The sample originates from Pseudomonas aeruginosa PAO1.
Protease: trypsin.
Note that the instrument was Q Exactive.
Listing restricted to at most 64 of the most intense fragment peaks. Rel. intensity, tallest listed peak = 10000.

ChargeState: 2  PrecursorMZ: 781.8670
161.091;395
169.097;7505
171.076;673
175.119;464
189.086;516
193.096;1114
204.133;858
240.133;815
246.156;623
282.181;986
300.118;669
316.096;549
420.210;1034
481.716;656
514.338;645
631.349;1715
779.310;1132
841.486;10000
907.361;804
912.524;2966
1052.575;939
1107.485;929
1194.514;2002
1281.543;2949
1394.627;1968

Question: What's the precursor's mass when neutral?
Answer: 1561.719 Da, obtained as 2 × (m/z − 1.00728).

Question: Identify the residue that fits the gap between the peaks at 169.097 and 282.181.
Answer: Subtraction gives 113.084, which matches the residue mass of leucine or isoleucine (L/I) (113.084).

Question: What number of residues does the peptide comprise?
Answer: Its length is 15 residues.

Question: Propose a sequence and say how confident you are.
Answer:
  PAISSSLQEDDTGDK	probable

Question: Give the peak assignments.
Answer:
169.097 b2
282.181 b3
420.210 y4
779.310 y7
907.361 y8
1107.485 y10
1194.514 y11
1281.543 y12
1394.627 y13

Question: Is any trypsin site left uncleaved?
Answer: No missed cleavages.

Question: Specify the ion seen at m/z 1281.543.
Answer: Ion y12 is the peak at m/z 1281.543: the last 12 residues (SSSLQEDDTGDK), charge 1+.

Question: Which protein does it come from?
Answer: Type IV pilus biogenesis factor PilY1 (pilY1, Q9HVM8), residues 499 to 513.